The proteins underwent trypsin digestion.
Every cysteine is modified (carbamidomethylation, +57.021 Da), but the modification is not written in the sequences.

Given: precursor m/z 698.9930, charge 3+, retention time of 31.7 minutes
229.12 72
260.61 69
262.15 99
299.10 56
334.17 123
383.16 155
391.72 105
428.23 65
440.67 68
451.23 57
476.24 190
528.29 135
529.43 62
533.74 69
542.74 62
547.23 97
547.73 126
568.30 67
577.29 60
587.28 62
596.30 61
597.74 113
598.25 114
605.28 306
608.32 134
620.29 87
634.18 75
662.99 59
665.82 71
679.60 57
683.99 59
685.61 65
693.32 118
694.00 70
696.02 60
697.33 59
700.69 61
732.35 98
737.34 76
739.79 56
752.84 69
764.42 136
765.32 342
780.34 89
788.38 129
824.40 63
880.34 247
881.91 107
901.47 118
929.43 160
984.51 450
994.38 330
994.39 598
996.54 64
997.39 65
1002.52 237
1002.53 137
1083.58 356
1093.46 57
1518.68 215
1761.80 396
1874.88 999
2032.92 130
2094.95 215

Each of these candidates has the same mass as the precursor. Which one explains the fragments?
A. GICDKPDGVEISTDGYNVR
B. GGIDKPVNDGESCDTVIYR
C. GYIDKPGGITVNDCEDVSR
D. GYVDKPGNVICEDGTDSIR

Pick C, GYIDKPGGITVNDCEDVSR.

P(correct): 99%
Matched peaks: 229.12: ID internal, 262.15: y2, 334.17: b3, 383.16: y6^2, 440.67: y7^2, 476.24: y4, 547.23: y9^2, 547.73: y9^2+i, 577.29: b5, 587.28: y5-18, 597.74: y10^2, 605.28: y5, 608.32: b12^2, 665.82: b13^2, 693.32: precursor-17^3, 737.34: b14-17^2, 765.32: y6, 788.38: b8, 880.34: y7, 901.47: b9, 929.43: y17-17^2, 984.51: b10-18, 994.39: y8, 1002.53: b10, 1083.58: b11-18, 1093.46: y9, 1518.68: y14, 1761.80: y16, 1874.88: y17, 2094.95: precursor